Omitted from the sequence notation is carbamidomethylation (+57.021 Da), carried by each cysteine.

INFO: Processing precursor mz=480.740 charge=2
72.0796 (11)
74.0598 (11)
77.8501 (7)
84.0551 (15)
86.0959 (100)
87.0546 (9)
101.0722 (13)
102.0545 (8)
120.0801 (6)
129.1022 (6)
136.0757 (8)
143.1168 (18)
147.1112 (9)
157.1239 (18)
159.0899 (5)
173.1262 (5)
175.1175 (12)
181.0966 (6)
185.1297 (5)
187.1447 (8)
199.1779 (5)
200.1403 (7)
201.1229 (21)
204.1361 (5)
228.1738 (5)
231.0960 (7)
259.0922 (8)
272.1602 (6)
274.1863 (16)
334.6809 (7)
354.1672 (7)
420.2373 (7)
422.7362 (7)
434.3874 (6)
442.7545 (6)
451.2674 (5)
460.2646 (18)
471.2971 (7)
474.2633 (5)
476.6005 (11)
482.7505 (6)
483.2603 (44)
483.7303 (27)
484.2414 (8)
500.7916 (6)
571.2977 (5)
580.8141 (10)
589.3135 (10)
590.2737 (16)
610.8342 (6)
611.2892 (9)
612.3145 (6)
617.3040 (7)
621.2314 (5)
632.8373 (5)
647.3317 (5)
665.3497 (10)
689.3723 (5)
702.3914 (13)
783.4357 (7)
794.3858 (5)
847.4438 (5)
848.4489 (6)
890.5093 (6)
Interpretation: EELEWVR
P(correct): 0.98
Alternative assignments: none
Modified residues: none; Formula: C43H65N11O14; Bond coverage: 5 of 6; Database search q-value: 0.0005; Protein match: Energy-dependent translational throttle protein EttA (ettA, A0A7L9GHK1); Residues: 271-277; Taxon: Pseudomonas taiwanensis; Measured neutral mass: 959.465 Da; Order taken from the database: none
Labelled peaks:
ion	m/z
immonium V	72.0796
immonium L/I	86.0959
a1+	102.0545
immonium W	159.0899
y1+	175.1175
a2+	231.0960
b2+	259.0922
y2+	274.1863
b3-H2O+	354.1672
y3+	460.2646
y4-H2O+	571.2977
y4+	589.3135
y5+	702.3914

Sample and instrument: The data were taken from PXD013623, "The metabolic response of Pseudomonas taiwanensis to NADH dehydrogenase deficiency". The sample under study is from Pseudomonas taiwanensis. Digest: trypsin. For these measurements the instrument was 6550 iFunnel Q-TOF LC/MS.